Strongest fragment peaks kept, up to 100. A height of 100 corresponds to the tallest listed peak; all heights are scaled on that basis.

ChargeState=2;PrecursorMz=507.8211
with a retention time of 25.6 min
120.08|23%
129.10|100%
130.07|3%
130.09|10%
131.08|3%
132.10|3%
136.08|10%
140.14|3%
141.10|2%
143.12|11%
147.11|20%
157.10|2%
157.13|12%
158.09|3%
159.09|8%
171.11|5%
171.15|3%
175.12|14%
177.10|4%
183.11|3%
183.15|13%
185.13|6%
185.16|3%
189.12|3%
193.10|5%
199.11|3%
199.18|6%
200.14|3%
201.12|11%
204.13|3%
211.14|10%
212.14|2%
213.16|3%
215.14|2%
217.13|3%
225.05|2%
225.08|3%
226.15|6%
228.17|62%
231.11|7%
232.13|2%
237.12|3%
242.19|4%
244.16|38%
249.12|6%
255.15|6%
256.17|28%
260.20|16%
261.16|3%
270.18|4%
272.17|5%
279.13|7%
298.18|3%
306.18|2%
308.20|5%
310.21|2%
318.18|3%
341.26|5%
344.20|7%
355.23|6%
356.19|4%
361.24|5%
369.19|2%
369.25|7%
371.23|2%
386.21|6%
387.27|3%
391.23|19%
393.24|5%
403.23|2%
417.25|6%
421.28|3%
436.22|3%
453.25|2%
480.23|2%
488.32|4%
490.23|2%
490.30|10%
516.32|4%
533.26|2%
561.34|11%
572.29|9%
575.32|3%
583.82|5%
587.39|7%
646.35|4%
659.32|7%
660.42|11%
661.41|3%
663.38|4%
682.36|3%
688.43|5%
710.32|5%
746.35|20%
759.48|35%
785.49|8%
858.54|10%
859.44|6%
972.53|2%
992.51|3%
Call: (+57.02)-VVVVGIFPK
Est. probability: 90%
Modifications: carbamidomethylation on the N-terminus
Formula: C50H83N11O11
Mass error: +0.3 ppm
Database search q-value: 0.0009
Observed mass: 1013.628 Da
Residues the ladder does not order: G5-I6
Fragment ions: 147.11: y1, 244.16: y2, 391.23: y3, 561.34: y5, 759.48: y7, 858.54: y8, 157.10: b1, 256.17: b2, 355.23: b3, 130.09: y1-NH3, 226.15: y2-H2O, 129.10: a1, 228.17: a2, 143.12: internal-GI-CO, 171.11: internal-GI, 261.16: internal-IF, 270.18: internal-VGI, 318.18: internal-GIF, 369.25: internal-VVGI, 417.25: internal-VGIF, 120.08: Imm-F

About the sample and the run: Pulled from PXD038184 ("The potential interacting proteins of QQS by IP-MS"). organism=Arabidopsis thaliana. Sample details: material: anthers; time: flower stage 12-15; extract: immunoprecipitate. Cleaved with trypsin. The peptide ions were fragmented by HCD; the mass spectrometer was LTQ.